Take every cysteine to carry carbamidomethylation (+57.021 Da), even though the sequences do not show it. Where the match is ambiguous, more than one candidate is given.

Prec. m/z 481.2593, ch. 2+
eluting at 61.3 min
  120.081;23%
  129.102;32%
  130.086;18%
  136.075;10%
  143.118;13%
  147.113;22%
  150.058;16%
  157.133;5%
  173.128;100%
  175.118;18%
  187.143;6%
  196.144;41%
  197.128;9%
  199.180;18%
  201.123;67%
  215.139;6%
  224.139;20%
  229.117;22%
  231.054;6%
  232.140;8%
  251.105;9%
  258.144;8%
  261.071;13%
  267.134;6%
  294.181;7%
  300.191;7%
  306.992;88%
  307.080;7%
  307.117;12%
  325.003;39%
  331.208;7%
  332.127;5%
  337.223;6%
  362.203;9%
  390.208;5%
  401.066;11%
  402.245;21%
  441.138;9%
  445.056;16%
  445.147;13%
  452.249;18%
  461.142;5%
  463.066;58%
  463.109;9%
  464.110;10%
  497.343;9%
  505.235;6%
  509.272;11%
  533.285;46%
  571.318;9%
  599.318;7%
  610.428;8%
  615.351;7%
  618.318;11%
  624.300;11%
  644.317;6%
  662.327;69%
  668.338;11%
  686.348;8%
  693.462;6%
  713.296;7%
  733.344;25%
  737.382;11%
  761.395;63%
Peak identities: 175.12 -> y1 +R | 232.14 -> y2 +G | 331.21 -> y3 +V | 402.25 -> y4 +A | 533.29 -> y5 +M | 662.33 -> y6 +E | 761.40 -> y7 +V | 201.12 -> b2 +SL | 300.19 -> b3 +V | 644.32 -> y6-H2O | 173.13 -> a2 | 332.13 -> int. EMA
Hits: {"SLVEMAVGR": "secure"}
Modified residues: none
Calculated mass: 960.5063 Da
Precursor error: -2.3 ppm
Share of listed intensity explained: 35%
Backbone bonds with an ion: 7 of 8
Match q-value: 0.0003
Protein: Dual specificity mitogen-activated protein kinase kinase 1 (MAP2K1, Q02750)
Protein's organism: Homo sapiens
Measured neutral mass: 960.504 Da
Order not shown by the fragments: S1-L2

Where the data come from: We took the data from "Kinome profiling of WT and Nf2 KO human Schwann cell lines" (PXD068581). Organism(s): Homo sapiens. Sample conditions: strain: hTERT ipn02.3 2lambda Schwann cell line; material: cultured Schwann cells; genotype: NF2 knockout; clone: NF2 knockout clone 3; medium: DMEM with 10% fetal bovine serum; extract: multiplexed kinase inhibitor bead (MIB) enrichment. The enzyme used for digestion was trypsin. Which instrument and fragmentation? Q Exactive HF and HCD.